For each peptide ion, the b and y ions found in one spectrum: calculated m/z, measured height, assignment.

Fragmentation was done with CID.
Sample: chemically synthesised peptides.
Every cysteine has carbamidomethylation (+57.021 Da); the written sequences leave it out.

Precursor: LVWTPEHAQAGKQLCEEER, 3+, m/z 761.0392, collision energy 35
217.106 (4) [y3++]
304.162 (40) [y2]
399.239 (36) [b3]
418.184 (10) [y6++]
432.224 (15) [b7++]
433.204 (16) [y3]
467.743 (43) [b8++]
482.214 (35) [y7++]
500.287 (79) [b4]
546.261 (27) [y8++]
562.247 (25) [y4]
567.291 (25) [b10++]
574.772 (40) [y9++]
597.340 (30) [b5]
610.290 (47) [y10++]
659.849 (51) [b12++]
674.320 (62) [y11++]
709.838 (59) [y12++]
722.277 (105) [y5]
726.382 (75) [b6]
778.368 (29) [y13++]
780.420 (23) [b14++]
835.361 (38) [y6]
842.889 (12) [y14++]
860.435 (11) [b15++]
863.441 (15) [b7]
891.415 (1000) [y15++]
924.957 (17) [b16++]
934.478 (36) [b8]
941.939 (398) [y16++]
963.420 (31) [y7]
989.478 (37) [b17++]
1034.979 (983) [y17++]
1053.999 (35) [b18++]
1062.537 (30) [b9]
1084.513 (31) [y18++]
1091.515 (10) [y8]
1133.574 (13) [b10]
1148.536 (23) [y9]
1190.595 (9) [b11]
1219.574 (6) [y10]
1318.690 (9) [b12]
1347.632 (14) [y11]
1418.669 (3) [y12]
1781.823 (3) [y15]

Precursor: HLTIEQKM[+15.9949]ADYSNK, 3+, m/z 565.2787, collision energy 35
233.145 (1) [b4++]
251.150 (261) [b2]
256.129 (1) [y4++]
261.156 (12) [y2]
297.666 (2) [b5++]
348.188 (24) [y3]
349.161 (9) [y6++]
352.198 (29) [b3]
361.695 (1) [b6++]
422.679 (50) [y7++]
425.743 (13) [b7++]
465.282 (124) [b4]
486.726 (77) [y8++]
499.260 (43) [b8++]
511.251 (361) [y4]
534.779 (59) [b9++]
550.756 (189) [y9++]
592.292 (359) [b10++]
594.325 (234) [b5]
615.277 (55) [y10++]
626.278 (77) [y5]
671.819 (61) [y11++]
673.824 (29) [b11++]
697.315 (158) [y6]
717.340 (30) [b12++]
722.343 (1000) [y12++]
722.383 (1000) [b6]
774.362 (88) [b13++]
778.885 (331) [y13++]
844.351 (163) [y7]
850.478 (119) [b7]
972.445 (16) [y8]
997.514 (1) [b8]
1068.551 (3) [b9]
1100.504 (3) [y9]
1183.578 (3) [b10]
1229.547 (7) [y10]

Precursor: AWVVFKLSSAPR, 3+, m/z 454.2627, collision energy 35
136.589 (1) [y2++]
172.108 (1) [y3++]
175.119 (4) [y1]
215.624 (2) [y4++]
258.124 (419) [b2]
259.140 (73) [y5++]
272.172 (10) [y2]
315.682 (8) [y6++]
343.209 (15) [y3]
357.192 (139) [b3]
366.216 (46) [b6++]
379.730 (17) [y7++]
422.758 (33) [b7++]
430.241 (57) [y4]
466.274 (14) [b8++]
502.798 (623) [y9++]
509.790 (3) [b9++]
517.273 (50) [y5]
545.308 (3) [b10++]
552.332 (1000) [y10++]
593.835 (3) [b11++]
603.329 (16) [b5]
630.357 (62) [y6]
645.372 (6) [y11++]
731.424 (9) [b6]
758.452 (1) [y7]
844.508 (9) [b7]
905.520 (1) [y8]
931.540 (2) [b8]

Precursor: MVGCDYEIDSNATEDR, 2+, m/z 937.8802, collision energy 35
288.138 (7) [b3]
290.146 (34) [y2]
419.188 (59) [y3]
448.168 (46) [b4]
454.191 (25) [y8++]
520.236 (249) [y4]
563.195 (91) [b5]
575.255 (9) [y10++]
591.273 (130) [y5]
705.316 (112) [y6]
714.300 (6) [y12++]
726.259 (125) [b6]
792.348 (477) [y7]
794.315 (55) [y13++]
822.826 (336) [y14++]
855.301 (236) [b7]
872.360 (53) [y15++]
907.375 (1000) [y8]
968.385 (283) [b8]
1020.459 (545) [y9]
1083.412 (231) [b9]
1149.502 (559) [y10]
1170.444 (41) [b10]
1284.487 (65) [b11]
1312.565 (280) [y11]
1355.524 (139) [b12]
1427.592 (253) [y12]
1456.572 (53) [b13]
1585.615 (63) [b14]
1587.623 (35) [y13]
1644.644 (128) [y14]
1700.641 (73) [b15]

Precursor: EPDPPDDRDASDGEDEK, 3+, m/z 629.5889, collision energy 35
196.095 (12) [y3++]
227.103 (19) [b2]
276.155 (72) [y2]
289.127 (4) [y5++]
342.130 (17) [b3]
346.640 (20) [y6++]
390.156 (262) [y7++]
391.182 (55) [y3]
425.675 (74) [y8++]
439.182 (6) [b4]
483.188 (3) [y9++]
519.212 (20) [b9++]
520.225 (57) [y4]
536.235 (36) [b5]
554.731 (789) [b10++]
561.239 (96) [y10++]
577.246 (421) [y5]
598.247 (76) [b11++]
618.752 (614) [y11++]
651.262 (32) [b6]
676.266 (231) [y12++]
684.271 (9) [b13++]
692.273 (474) [y6]
724.792 (884) [y13++]
766.289 (14) [b7]
773.319 (1000) [y14++]
779.305 (914) [y7]
806.306 (136) [b15++]
830.832 (333) [y15++]
850.342 (74) [y8]
870.827 (19) [b16++]
879.358 (10) [y16++]
922.390 (3) [b8]
965.369 (20) [y9]
1037.417 (3) [b9]
1236.497 (4) [y11]

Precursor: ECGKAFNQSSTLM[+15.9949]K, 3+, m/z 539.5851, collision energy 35
204.120 (8) [y3++]
238.102 (44) [b4++]
290.081 (47) [b2]
294.148 (69) [y2]
298.160 (43) [y5++]
341.676 (84) [y6++]
347.102 (13) [b3]
347.155 (13) [b6++]
404.176 (87) [b7++]
405.705 (171) [y7++]
407.232 (151) [y3]
462.726 (381) [y8++]
468.206 (77) [b8++]
475.197 (45) [b4]
508.280 (394) [y4]
511.722 (290) [b9++]
546.234 (37) [b5]
555.238 (32) [b10++]
571.779 (178) [y10++]
595.312 (658) [y5]
605.761 (73) [b11++]
635.827 (101) [y11++]
662.304 (32) [b12++]
664.337 (795) [y12++]
682.344 (1000) [y6]
693.302 (37) [b6]
735.821 (73) [b13++]
744.353 (74) [y13++]
807.345 (54) [b7]
810.403 (132) [y7]
924.445 (36) [y8]
935.404 (6) [b8]
1022.436 (1) [b9]
1071.514 (1) [y9]
1142.551 (1) [y10]
1210.516 (1) [b11]
1270.646 (1) [y11]

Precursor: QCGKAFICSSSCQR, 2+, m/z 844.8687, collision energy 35
289.096 (33) [b2]
303.178 (35) [y2]
346.118 (35) [b3]
442.671 (13) [y7++]
463.208 (187) [y3]
474.213 (50) [b4]
483.220 (7) [b8++]
499.213 (22) [y8++]
545.250 (86) [b5]
550.240 (136) [y4]
570.252 (43) [b10++]
608.266 (15) [y10++]
637.272 (222) [y5]
672.313 (137) [y11++]
692.318 (138) [b6]
693.784 (58) [b12++]
700.824 (224) [y12++]
724.304 (364) [y6]
757.813 (69) [b13++]
780.839 (467) [y13++]
805.403 (221) [b7]
884.335 (1000) [y7]
965.433 (53) [b8]
997.419 (643) [y8]
1139.497 (31) [b10]
1144.487 (745) [y9]
1215.525 (745) [y10]
1226.529 (62) [b11]
1343.620 (41) [y11]
1386.560 (9) [b12]
1400.641 (87) [y12]
1514.619 (63) [b13]